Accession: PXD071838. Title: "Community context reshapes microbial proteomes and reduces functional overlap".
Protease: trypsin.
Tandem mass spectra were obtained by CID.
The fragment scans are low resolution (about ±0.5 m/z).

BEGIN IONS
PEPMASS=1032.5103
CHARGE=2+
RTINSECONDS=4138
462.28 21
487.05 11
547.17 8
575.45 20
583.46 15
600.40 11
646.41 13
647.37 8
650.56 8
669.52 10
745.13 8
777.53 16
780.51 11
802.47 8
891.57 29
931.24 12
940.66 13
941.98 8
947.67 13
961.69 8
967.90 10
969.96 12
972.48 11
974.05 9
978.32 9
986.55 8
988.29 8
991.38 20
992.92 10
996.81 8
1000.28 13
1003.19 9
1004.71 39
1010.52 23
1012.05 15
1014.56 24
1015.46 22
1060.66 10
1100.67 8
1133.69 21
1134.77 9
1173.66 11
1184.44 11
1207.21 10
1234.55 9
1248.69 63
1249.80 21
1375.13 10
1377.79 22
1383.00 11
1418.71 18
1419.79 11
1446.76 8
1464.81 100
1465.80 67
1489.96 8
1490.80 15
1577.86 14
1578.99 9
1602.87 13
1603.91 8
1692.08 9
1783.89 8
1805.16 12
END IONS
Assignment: IASTNISEDELNMAISDIK (prob. 99%)
PTMs: none
Chemical formula: C86H146N22O34S
Precursor error: -1.6 ppm
Protein's organism: Butyrivibrio fibrisolvens
Observed mass: 2063.006 Da
Order not fixed by the main ion series: I1-A2, S3-N5, S16-K19
Peak labels:
mz,ion
1464.81,y13
1465.80,y13 isotope
1248.69,y11
1004.71,y9
891.57,y8
1377.79,y12
1133.69,y10
1249.80,y11 isotope
462.28,y4
575.45,y5
1418.71,b13
777.53,y7
583.46,b6-NH3
1577.86,y14
646.41,y6
940.66,y17++
1602.87,b15
1419.79,b13 isotope
1173.66,b11
600.40,b6
669.52,b7-H2O
1060.66,b10
1134.77,y10 isotope
1578.99,y14 isotope
1446.76,y13-H2O
1603.91,b15 isotope
1489.96,b14